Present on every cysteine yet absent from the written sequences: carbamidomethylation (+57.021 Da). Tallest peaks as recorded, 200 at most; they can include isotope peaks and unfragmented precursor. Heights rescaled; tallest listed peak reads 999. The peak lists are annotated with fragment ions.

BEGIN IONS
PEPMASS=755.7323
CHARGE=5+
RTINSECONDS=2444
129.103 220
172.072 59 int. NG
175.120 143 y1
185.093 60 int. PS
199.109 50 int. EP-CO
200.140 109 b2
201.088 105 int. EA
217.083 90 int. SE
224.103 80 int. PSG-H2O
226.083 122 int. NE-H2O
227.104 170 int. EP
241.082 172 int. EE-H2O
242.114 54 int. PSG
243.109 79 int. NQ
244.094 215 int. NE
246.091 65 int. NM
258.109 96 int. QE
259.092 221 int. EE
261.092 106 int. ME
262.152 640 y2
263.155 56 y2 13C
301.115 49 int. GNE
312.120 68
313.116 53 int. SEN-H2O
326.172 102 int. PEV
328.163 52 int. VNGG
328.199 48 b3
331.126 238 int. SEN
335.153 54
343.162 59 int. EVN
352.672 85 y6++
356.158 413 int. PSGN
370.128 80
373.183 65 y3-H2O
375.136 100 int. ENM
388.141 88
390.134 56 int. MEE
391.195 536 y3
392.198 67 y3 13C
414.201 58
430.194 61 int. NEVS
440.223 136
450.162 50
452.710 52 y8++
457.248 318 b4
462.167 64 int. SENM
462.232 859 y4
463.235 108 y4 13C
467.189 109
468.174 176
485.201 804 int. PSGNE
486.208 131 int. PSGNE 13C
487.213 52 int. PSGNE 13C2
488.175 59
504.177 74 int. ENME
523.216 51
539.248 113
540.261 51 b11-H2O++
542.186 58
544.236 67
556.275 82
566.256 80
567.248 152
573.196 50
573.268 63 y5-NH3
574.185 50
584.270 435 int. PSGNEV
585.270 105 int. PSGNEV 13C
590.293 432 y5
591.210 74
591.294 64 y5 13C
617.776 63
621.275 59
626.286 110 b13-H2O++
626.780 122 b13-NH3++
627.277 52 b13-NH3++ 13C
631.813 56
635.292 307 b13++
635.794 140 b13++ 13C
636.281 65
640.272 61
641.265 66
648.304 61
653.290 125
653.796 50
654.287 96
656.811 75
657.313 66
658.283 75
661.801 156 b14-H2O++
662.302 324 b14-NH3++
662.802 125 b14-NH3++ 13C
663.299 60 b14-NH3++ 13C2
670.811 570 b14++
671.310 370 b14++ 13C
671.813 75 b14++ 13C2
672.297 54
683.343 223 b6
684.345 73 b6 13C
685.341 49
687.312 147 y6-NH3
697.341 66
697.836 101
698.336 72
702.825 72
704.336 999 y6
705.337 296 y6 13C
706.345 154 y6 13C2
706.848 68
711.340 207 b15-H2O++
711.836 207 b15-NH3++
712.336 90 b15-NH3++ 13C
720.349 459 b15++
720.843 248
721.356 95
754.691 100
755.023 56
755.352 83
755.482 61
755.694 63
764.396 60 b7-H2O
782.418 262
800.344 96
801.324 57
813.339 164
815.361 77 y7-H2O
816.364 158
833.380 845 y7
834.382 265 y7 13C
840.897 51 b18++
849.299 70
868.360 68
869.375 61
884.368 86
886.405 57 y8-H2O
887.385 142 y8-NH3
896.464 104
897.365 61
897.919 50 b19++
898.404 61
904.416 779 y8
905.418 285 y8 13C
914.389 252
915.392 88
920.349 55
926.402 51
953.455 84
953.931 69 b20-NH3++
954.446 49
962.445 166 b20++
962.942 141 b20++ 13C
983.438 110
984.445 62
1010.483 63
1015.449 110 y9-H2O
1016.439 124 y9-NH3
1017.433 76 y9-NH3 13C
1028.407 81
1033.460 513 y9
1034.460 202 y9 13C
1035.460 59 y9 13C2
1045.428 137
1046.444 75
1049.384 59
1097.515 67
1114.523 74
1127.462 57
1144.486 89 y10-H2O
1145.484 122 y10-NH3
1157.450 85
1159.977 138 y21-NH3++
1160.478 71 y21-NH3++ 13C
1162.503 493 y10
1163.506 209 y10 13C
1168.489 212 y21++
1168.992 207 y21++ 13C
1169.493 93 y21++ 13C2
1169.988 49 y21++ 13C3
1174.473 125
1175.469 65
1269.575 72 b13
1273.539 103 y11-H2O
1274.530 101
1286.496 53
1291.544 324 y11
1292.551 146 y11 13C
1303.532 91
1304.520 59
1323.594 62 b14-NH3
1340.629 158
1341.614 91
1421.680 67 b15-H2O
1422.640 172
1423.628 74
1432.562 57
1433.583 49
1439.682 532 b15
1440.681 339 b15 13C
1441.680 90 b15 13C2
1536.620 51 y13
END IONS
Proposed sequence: AKQEPEVNGGSGDAVPSGNEVSENMEEEAENQAESR
Confidence in the match: 98%
Not ruled out: none
Mods: none
Calculated mass: 3773.6195 Da
Bonds covered: 22 of 35
From protein: Nuclear autoantigenic sperm protein (NASP, P49321)
Residues: 735-770
Organism: Homo sapiens

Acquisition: Species: Homo sapiens. The proteins were cleaved with trypsin. Fragmentation by HCD.